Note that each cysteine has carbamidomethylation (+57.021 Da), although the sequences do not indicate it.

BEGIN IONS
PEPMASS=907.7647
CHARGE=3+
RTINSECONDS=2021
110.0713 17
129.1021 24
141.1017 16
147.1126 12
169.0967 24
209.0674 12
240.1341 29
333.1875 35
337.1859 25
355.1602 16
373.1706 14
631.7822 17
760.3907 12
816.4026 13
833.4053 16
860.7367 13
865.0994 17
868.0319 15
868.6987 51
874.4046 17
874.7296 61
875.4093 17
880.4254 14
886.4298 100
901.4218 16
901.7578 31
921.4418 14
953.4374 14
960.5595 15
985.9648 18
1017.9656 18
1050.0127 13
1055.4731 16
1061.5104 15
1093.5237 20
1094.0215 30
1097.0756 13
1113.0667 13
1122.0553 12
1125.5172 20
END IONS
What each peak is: 333.19 [y3 +GTR], 760.39 [y8], 631.78 [y12++], 953.44 [y18++], 1017.97 [y19++ +E], 373.17 [b4], 816.40 [b8], 921.44 [y18-CH4SO++], 985.96 [y19-CH4SO++], 355.16 [b4-H2O], 886.43 [p-CH4SO+++], 901.76 [p-H2O+++], 110.07 [imm(H)]
Potential peptides:
1) AATEVSKELSESQVHM[Oxidation]M[Oxidation]AAAVADGTR 90%
Formula: C110H185N33O43S2; Calculated mass: 2720.2745 Da; Mass error: -0.8 ppm; Matched intensity: 37%; From protein: A-kinase anchor protein 12 (AKAP12, Q02952); Position in protein: 876-901; Taxon: Homo sapiens; Measured neutral mass: 2720.272 Da

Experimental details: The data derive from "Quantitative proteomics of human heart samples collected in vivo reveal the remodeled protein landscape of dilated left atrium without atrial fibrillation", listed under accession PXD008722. The sample analysed here came from Homo sapiens. The sample: material: right atrium biopsy; clinical group: mitral valve regurgitation; fraction: 4. Proteins were digested with trypsin. Fragmentation by HCD; spectra measured on Q Exactive.